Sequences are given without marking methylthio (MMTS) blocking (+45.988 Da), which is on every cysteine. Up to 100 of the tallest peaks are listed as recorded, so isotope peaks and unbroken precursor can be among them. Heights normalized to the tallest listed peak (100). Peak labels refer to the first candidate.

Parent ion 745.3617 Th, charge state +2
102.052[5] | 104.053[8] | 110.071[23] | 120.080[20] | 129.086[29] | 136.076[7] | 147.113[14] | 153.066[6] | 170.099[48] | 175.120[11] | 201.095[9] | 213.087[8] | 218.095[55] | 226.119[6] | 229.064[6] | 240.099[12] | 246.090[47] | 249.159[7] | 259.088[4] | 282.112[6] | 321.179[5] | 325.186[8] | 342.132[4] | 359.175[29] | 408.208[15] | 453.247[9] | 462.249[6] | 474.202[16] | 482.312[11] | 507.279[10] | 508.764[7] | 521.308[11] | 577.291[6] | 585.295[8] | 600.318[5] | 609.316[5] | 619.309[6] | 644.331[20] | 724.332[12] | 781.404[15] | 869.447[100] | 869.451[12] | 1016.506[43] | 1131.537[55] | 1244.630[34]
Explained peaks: y(1) (147.113), y(3) (321.179), y(4) (408.208), y(5) (507.279), y(6) (644.331), y(8) (869.447), y(9) (1016.506), y(9)^2 (508.764), y(10) (1131.537), y(11) (1244.630), b(2) (246.090), b(3) (359.175), b(4) (474.202), b(2)-17 (229.064), a(2) (218.095), int(PQ) (226.119), int(PQHV) (462.249), immonium M (104.053), immonium H (110.071), immonium F (120.080)
Peptide candidates: {"NMLDFPQHVSSSK": "near certain"}
Modified residues: none
Elemental formula: C64H100N18O21S
Mass error: +3.8 ppm
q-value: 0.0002
From protein: Thimet oligopeptidase (Thop1, A0AAD8CK56)
Residues the ladder does not order: N1-M2, P6-Q7

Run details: The specimen is from Acipenser baerii. Peptides were produced with trypsin as the protease. The peptides were measured on Orbitrap Exploris 480.